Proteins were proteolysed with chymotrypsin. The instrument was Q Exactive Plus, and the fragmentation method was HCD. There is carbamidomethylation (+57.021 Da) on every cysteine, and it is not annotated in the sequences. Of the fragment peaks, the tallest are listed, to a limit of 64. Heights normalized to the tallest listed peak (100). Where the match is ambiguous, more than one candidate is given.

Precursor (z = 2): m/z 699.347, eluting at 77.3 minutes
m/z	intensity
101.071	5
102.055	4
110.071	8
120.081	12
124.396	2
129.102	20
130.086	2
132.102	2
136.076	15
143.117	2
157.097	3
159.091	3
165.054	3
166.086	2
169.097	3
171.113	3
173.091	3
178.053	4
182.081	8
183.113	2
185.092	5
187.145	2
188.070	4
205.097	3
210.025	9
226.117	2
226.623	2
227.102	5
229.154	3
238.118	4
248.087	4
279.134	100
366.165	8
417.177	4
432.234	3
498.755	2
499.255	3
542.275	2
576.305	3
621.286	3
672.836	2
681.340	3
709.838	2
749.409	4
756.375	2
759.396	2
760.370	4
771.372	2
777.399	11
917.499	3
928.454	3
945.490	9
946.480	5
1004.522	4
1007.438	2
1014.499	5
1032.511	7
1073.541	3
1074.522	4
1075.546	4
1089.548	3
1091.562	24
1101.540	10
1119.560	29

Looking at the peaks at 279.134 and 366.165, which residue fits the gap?
A gap of 87.031 fits serine (S), residue mass 87.032.

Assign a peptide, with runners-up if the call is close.
* QFRPTFPASSPY (near certain)

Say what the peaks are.
a1 = 101.07; immonium F = 120.08; immonium Y = 136.08; internal SP-CO = 157.10; internal PA = 169.10; y1 = 182.08; internal SP = 185.09; y2 = 279.13; y3 = 366.17; b3 = 432.23; y6 = 621.29; a6 = 749.41; b6-H2O = 759.40; b6-NH3 = 760.37; b6 = 777.40; a8 = 917.50; b8-NH3 = 928.45; b8 = 945.49; a9 = 1004.52; b9 = 1032.51; a10 = 1091.56; b10-H2O = 1101.54; b10 = 1119.56

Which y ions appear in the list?
y1, y2, y3 and y6.

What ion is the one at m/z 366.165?
That peak, m/z 366.165, is y3: the last 3 residues (SPY), charge 1+.

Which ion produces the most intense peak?
The ion observed at m/z 279.134 is y2. It represents the last 2 residues (PY), charge 1+.

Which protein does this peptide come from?
Tripeptidyl-peptidase 1 (TPP1, O14773), residues 373 to 384.